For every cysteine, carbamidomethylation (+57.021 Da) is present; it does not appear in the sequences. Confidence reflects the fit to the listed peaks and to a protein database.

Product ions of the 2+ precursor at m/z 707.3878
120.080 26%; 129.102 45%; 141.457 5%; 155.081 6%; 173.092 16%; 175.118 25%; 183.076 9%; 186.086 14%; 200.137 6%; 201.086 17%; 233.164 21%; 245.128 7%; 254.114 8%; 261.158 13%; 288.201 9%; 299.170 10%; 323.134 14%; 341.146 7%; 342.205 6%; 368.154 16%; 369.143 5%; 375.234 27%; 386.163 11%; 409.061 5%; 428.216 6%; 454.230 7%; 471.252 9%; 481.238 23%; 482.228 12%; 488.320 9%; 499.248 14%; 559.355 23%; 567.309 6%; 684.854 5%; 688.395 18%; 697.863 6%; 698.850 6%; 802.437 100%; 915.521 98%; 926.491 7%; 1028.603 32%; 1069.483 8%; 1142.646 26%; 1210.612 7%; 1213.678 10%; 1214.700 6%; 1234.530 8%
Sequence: EAANLLNEALSIR
Certainty: confident
Modified residues: none; Calculated mass: 1412.7623 Da; Error: -0.9 ppm; Explained intensity: 68%; Bonds covered: 11 of 12; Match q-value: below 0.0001; From protein: Kinesin light chain (klc-2, P46822); Residues: 266-278; Protein's organism: Caenorhabditis elegans; Precursor neutral mass: 1412.761 Da
Identified fragments:
  173.092 a2+
  175.118 y1+
  183.076 b2-H2O+
  186.086 internal AN
  201.086 b2+
  254.114 b3-H2O+
  288.201 y2+
  299.170 internal ANL
  368.154 b4-H2O+
  375.234 y3+
  386.163 b4+
  471.252 a5+
  481.238 b5-H2O+
  488.320 y4+
  499.248 b5+
  559.355 y5+
  688.395 y6+
  802.437 y7+
  915.521 y8+
  1028.603 y9+
  1142.646 y10+
  1213.678 y11+

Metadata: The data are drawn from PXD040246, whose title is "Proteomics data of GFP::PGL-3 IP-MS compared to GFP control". This one is from Caenorhabditis elegans. Experimental condition: material: embryos; treatment: heat stress (26 °C); extract: GFP-Trap immunoprecipitation. The peptides come from proteins digested with trypsin. Fragmentation was carried out by HCD, with Orbitrap Exploris 480 as the instrument.